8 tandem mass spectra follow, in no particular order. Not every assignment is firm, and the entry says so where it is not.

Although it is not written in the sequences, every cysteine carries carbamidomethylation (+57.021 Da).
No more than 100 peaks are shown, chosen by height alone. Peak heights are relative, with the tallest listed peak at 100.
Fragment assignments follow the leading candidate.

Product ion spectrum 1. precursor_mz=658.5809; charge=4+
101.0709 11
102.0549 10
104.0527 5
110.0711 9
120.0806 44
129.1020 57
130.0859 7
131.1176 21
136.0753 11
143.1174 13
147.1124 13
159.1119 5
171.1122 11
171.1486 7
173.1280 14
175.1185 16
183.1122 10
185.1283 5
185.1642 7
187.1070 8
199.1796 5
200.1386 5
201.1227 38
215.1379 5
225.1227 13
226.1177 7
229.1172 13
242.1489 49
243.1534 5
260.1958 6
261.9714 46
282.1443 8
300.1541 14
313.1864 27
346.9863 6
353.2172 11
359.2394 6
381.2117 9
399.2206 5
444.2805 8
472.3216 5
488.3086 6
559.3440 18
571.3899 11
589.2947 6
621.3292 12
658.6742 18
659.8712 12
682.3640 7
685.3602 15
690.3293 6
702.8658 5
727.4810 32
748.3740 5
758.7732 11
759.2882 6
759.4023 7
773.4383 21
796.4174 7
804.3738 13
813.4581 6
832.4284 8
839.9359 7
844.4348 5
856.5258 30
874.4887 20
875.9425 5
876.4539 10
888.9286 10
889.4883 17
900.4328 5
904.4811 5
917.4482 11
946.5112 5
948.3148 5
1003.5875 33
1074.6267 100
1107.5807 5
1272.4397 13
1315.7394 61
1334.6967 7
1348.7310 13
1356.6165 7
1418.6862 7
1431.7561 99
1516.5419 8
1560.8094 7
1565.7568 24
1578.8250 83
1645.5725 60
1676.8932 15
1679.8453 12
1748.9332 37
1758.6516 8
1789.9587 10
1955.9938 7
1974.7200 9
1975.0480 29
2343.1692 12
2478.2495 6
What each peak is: 147.11 [y1 +K] | 589.29 [y6] | 1418.69 [y13] | 1565.76 [y14 +F] | 129.10 [y1-18] | 130.09 [y1-17] | 187.11 [y2-17] | 101.07 [imm(Q)] | 102.05 [imm(E)] | 104.05 [imm(M)] | 120.08 [imm(F)]
Ranked matches:
1. VKN[Deamidated]PDAQQAIFQEMAKEIDQAAGK | 0.15
2. VKNPDAQ[Deamidated]QAIFQEMAKEIDQAAGK | 0.10
3. VKNPDAQQ[Deamidated]AIFQEMAKEIDQAAGK | 0.10

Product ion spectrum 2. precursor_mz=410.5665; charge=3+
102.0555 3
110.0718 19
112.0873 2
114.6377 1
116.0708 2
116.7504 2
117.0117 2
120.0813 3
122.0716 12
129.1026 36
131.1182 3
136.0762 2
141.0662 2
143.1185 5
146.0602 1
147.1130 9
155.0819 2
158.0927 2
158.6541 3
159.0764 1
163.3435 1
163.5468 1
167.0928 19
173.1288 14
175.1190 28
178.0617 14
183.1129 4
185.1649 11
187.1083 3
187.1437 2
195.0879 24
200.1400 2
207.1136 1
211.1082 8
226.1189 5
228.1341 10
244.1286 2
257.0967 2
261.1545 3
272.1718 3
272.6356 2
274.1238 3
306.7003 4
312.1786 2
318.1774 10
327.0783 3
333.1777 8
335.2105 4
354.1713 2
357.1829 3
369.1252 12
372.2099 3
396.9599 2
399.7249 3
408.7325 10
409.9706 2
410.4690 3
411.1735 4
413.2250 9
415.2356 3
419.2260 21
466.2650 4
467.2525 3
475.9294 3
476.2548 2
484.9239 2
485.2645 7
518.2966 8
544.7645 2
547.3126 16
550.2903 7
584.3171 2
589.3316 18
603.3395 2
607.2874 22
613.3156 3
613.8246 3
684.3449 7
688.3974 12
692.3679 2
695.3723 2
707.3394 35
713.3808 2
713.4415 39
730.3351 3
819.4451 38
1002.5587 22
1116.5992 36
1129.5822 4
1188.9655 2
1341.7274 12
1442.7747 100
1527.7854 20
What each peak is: 147.11 [y1 +K] | 261.15 [y2 +N] | 318.18 [y3 +G] | 419.23 [y4 +T] | 518.30 [y5 +V] | 589.33 [y6 +A] | 688.40 [y7 +V] | 466.27 [y9^2 +DK] | 1002.56 [y10 +A] | 1116.60 [y11 +N] | 228.13 [b2 +LN] | 129.10 [y1-18] | 244.13 [y2-17] | 550.29 [y11-17^2] | 211.11 [b2-17] | 312.18 [b6-18^2] | 695.37 [b7-17] | 200.14 [a2]
Ranked matches:
1. LNADKVAVTGNK | 0.99
Modified residues: none
Intensity explained: 26%
Backbone bonds with an ion: 10 of 11

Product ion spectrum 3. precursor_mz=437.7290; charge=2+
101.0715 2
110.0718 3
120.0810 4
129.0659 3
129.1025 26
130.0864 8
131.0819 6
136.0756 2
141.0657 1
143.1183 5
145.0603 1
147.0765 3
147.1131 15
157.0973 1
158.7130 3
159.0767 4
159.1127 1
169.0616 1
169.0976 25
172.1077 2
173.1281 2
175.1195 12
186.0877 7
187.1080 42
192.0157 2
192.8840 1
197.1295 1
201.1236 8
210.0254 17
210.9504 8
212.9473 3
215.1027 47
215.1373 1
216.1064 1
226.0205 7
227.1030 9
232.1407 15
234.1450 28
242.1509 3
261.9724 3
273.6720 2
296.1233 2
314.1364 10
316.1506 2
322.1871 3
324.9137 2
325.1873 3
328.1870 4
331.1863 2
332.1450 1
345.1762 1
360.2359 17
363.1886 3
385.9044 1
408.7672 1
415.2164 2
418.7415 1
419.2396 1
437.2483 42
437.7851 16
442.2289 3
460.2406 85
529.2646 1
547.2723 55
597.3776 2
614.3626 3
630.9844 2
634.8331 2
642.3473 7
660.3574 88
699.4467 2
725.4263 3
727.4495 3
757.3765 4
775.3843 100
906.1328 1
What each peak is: 147.11 [y1 +K] | 234.15 [y2 +S] | 363.19 [y3 +E] | 460.24 [y4 +P] | 547.27 [y5 +S] | 660.36 [y6 +L] | 775.38 [y7 +D] | 215.10 [b2 +VD] | 328.19 [b3 +L] | 415.22 [b4 +S] | 129.10 [y1-18] | 130.09 [y1-17] | 345.18 [y3-18] | 442.23 [y4-18] | 529.26 [y5-18] | 642.35 [y6-18] | 757.38 [y7-18] | 187.11 [a2] | 173.13 [internal LS-28] | 201.12 [internal LS] | 227.10 [internal PE] | 296.12 [internal SPE-18] | 314.14 [internal SPE] | 316.15 [internal DLS] | 216.11 [b2+i]
Ranked matches:
1. VDLSPESK | 0.99
Modified residues: none
Intensity explained: 68%
Backbone bonds with an ion: 7 of 7

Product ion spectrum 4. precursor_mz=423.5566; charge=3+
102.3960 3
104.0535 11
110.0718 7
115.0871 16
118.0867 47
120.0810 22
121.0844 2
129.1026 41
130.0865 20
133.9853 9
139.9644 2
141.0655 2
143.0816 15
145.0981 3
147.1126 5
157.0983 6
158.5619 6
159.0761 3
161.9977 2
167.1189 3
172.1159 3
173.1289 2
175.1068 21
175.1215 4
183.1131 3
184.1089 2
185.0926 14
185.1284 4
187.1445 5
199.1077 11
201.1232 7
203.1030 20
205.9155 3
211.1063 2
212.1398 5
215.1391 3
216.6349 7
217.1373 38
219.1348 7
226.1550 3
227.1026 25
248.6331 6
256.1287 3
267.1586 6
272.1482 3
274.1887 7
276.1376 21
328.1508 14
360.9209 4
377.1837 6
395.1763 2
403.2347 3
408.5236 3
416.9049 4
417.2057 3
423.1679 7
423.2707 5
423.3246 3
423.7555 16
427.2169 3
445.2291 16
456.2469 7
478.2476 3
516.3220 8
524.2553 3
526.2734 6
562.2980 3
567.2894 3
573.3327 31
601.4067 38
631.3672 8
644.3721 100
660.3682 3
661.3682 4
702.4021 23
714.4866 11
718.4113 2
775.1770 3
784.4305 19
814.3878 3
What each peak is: 118.09 [y1 +V] | 219.13 [y2 +T] | 445.23 [y4 +PE] | 573.33 [y5 +K] | 644.37 [y6 +A] | 276.14 [b2 +M[Oxidation]K] | 377.18 [b3 +T] | 524.26 [b4 +F] | 201.12 [y2-18] | 427.22 [y4-18] | 212.14 [b2-64] | 567.29 [b10-18^2] | 328.15 [internal PET] | 456.25 [internal KPET] | 104.05 [imm(M)] | 120.08 [imm(F)] | 121.08 [imm(F)+i]
Ranked matches:
1. M[Oxidation]KTFTAKPETV | 0.99
Modified residues: oxidation on M1
Intensity explained: 37%
Backbone bonds with an ion: 8 of 10

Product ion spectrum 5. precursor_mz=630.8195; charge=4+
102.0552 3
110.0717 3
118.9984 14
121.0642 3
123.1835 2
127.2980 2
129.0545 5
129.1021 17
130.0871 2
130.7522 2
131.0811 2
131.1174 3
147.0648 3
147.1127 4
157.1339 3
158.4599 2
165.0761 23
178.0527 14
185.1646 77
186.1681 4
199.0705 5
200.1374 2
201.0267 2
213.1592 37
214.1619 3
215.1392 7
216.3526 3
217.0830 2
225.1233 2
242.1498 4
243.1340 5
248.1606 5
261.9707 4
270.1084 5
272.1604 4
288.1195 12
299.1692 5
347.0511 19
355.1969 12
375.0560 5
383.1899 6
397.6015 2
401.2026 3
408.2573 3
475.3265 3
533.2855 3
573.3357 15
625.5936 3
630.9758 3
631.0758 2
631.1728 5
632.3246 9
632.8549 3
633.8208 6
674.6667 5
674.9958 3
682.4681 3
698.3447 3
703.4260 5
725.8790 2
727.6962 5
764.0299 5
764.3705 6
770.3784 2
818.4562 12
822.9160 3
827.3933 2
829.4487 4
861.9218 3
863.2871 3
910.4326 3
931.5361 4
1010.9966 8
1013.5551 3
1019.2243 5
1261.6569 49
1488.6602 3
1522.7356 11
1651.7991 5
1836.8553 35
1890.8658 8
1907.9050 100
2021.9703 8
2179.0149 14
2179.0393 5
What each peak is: 147.11 [y1 +K] | 248.16 [y2 +T] | 475.33 [y4 +KV] | 703.43 [y6 +DL] | 818.46 [y7 +D] | 931.54 [y8 +I] | 1522.74 [y14] | 1651.80 [y15 +E] | 861.92 [y16^2 +A] | 1836.86 [y17 +N] | 1907.91 [y18 +A] | 1011.00 [y19^2 +I] | 2179.04 [y21 +SA] | 213.16 [b2 +VL] | 129.10 [y1-18] | 130.09 [y1-17] | 910.43 [y17-17^2] | 1890.87 [y18-17] | 185.16 [a2] | 199.07 [internal ES-18] | 215.14 [internal LE-28] | 217.08 [internal ES] | 225.12 [internal LE-18] | 243.13 [internal LE] | 270.11 [internal ESA-18] | 272.16 [internal SAI] | 288.12 [internal ESA] | 299.17 [internal IAN] | 401.20 [internal LESA] | 102.06 [imm(E)] | 110.07 [imm(H)] | 186.17 [a2+i] | 214.16 [b2+i]
Ranked matches:
1. VLESAIANAEHND[Dehydrated]GADIDDLKVTK | 0.40
2. VLESAIANAEHNDGAD[Dehydrated]IDDLKVTK | 0.40
3. VLESAIANAE[Dehydrated]HNDGADIDDLKVTK | 0.10
The site of the modification is ambiguous.

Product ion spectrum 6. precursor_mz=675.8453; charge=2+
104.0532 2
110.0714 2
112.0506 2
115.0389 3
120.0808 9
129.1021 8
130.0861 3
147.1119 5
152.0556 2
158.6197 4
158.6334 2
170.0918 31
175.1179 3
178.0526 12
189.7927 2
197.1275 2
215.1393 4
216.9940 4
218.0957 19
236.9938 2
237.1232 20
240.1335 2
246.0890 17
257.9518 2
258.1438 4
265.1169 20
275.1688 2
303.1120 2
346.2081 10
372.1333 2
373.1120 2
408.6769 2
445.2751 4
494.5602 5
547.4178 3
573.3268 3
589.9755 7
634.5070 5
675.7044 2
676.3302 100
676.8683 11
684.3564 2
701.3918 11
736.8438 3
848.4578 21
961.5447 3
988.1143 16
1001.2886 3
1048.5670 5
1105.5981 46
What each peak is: 147.11 [y1 +K] | 275.17 [y2 +Q] | 346.21 [y3 +A] | 445.28 [y4 +V] | 573.33 [y5 +Q] | 701.39 [y6 +Q] | 848.46 [y7 +F] | 961.54 [y8 +L] | 1048.57 [y9 +S] | 1105.60 [y10 +G] | 246.09 [b2 +NM] | 303.11 [b3 +G] | 129.10 [y1-18] | 130.09 [y1-17] | 258.14 [y2-17] | 684.36 [y6-17] | 372.13 [b4-18] | 373.11 [b4-17] | 218.10 [a2] | 104.05 [imm(M)] | 120.08 [imm(F)]
Ranked matches:
1. NMGSLFQQVAQK | 0.99
Modified residues: none
Intensity explained: 40%
Backbone bonds with an ion: 10 of 11

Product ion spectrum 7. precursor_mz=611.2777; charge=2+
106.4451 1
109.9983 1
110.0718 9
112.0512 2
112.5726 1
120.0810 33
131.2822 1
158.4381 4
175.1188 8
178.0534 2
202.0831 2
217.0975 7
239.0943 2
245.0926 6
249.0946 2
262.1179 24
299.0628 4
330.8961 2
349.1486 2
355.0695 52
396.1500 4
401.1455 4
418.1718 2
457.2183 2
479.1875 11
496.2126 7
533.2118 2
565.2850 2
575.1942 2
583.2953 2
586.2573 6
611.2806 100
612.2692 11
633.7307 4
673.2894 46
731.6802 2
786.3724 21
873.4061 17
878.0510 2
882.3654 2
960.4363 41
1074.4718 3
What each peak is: 175.12 [y1 +R] | 457.22 [y4 +D[Dehydrated]GQ] | 586.26 [y5 +E] | 673.29 [y6 +S] | 786.37 [y7 +L] | 873.41 [y8 +S] | 960.44 [y9 +S] | 1074.47 [y10 +N] | 262.12 [b2 +FN] | 349.15 [b3 +S] | 245.09 [b2-17] | 418.17 [b4-18] | 611.28 [prec^2] | 202.08 [internal NS] | 120.08 [imm(F)]
Ranked matches:
1. FNSSLSED[Dehydrated]GQR | 0.80
2. FNSSLSE[Dehydrated]DGQR | 0.05
The site of the modification is ambiguous.

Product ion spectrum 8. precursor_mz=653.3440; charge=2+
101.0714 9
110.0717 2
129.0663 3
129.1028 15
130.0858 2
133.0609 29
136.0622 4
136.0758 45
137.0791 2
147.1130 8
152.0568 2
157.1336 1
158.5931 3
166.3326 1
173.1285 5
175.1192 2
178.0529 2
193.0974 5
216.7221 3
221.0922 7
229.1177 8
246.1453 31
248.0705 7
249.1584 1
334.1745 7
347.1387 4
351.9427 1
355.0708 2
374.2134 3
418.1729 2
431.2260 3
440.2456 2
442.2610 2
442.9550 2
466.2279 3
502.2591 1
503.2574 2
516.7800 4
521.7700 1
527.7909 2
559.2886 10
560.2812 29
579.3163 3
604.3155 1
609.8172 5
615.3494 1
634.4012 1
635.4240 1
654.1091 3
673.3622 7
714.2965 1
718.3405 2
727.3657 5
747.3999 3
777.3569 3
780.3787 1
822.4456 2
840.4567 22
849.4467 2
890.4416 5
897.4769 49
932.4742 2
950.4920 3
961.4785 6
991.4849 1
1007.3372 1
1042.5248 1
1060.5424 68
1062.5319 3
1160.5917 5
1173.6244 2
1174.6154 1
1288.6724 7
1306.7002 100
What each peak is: 133.06 [y1 +N] | 246.15 [y2 +L] | 466.23 [y4 +GY] | 579.32 [y5 +L] | 747.40 [y7 +PA] | 129.07 [b2 +GA] | 431.23 [b5 +SSK] | 559.29 [b6 +Q] | 727.37 [b8 +PA] | 840.46 [b9 +L] | 897.48 [b10 +G] | 1060.54 [b11 +Y] | 1173.62 [b12 +L] | 229.12 [y2-17] | 1160.59 [y11-17] | 822.45 [b9-18] | 440.25 [b10-18^2] | 1042.52 [b11-18] | 521.77 [b11-18^2] | 101.07 [a2] | 193.10 [internal GY-28] | 221.09 [internal GY] | 334.17 [internal LGY] | 615.35 [internal PALGYL] | 136.08 [imm(Y)] | 137.08 [imm(Y)+i]
Ranked matches:
1. GASSKQPALGYLN | 0.99
Modified residues: none
Intensity explained: 55%
Backbone bonds with an ion: 8 of 12

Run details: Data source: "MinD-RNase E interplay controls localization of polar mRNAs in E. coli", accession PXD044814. Sample source (organism): Escherichia coli. The study asks which proteins localize E. coli mRNAs to the cell poles. Polar transcripts tagged with MS2 binding sites, or an untagged binding-site control, were expressed in a minicell-producing strain. Proteins bound to MS2-GFP were pulled down from purified minicells with anti-GFP and identified by LC-MS/MS. Minicells purified and lysed; anti-GFP pull-down of MS2-GFP-bound mRNA-protein complexes; on-bead trypsin digestion, C18 stage tips; nano-UPLC (Easy-nLC1000) 240-min gradient on Q Exactive Plus, HCD; MaxQuant/Perseus analysis. Peptides were generated by digestion with trypsin. Acquisition was done on Q Exactive Plus. These are deconvoluted peaks, so an ion of higher charge, the precursor included, can appear at its 1+ m/z.